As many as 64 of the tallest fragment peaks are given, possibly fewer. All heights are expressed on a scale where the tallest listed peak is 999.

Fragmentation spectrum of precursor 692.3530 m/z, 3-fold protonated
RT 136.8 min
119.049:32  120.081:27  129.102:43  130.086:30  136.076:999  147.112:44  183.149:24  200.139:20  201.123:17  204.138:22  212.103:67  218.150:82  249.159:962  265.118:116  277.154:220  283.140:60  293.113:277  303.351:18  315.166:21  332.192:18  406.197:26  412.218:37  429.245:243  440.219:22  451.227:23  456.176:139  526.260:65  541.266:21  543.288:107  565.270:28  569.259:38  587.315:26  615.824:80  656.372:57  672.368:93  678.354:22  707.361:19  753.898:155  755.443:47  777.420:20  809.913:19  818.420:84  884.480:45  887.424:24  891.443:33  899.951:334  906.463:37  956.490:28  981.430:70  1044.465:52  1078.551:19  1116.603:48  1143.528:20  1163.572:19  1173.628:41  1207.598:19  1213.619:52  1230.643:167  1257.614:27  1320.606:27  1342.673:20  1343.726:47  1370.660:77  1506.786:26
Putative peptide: YIYEYLGGPIEVINPNAK plus a sodium ion in place of a proton (+21.982 Da), site not determined
Match probability: 0.90
Runners-up: none found
Observed mass: 2074.037 Da
Marked peaks:
129.10 y1-H2O
130.09 y1-NH3
136.08 immonium Y
147.11 y1
200.14 y2-H2O
201.12 y2-NH3
212.10 internal NP
218.15 y2
249.16 a2
265.12 internal IE(na)
277.15 b2
283.14 internal PNA
293.11 internal YE
315.17 y3-NH3
332.19 y3
406.20 internal IYE
412.22 a3
429.25 y4
440.22 b3
456.18 internal YEY
526.26 y5-NH3
541.27 a4
543.29 y5
569.26 b4
587.32 y11²⁺
615.82 y12²⁺
656.37 y6
672.37 y13²⁺
753.90 y14²⁺
755.44 y7
809.91 y15-NH3²⁺
818.42 y15²⁺
891.44 y16-NH3²⁺
899.95 y16²⁺
906.46 y8
956.49 y17²⁺
1116.60 y10
1173.63 y11
1213.62 y12-NH3
1230.64 y12
1320.61 b11
1343.73 y13
1506.79 y14

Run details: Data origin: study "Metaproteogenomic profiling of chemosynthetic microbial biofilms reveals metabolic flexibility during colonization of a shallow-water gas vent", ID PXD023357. Metaproteogenomic study of filamentous chemosynthetic microbial biofilms at a shallow-water CO2/H2S gas vent, comparing a young biofilm (grown 4 days on glass slides) with an established filament community on rocks. One sample of each stage was analysed by label-free metaproteomics, with metagenomes used for protein identification. Sample details: organism: microbial mat metagenome (Epsilon- and Gammaproteobacteria); material: filamentous microbial biofilm; setting: shallow-water marine gas vent, about 3 m depth; extract: total protein, Laemmli buffer and urea, in-gel trypsin digest; method: label-free nanoLC-MS/MS, C18, Q Exactive HF, data-dependent acquisition. enzyme=trypsin.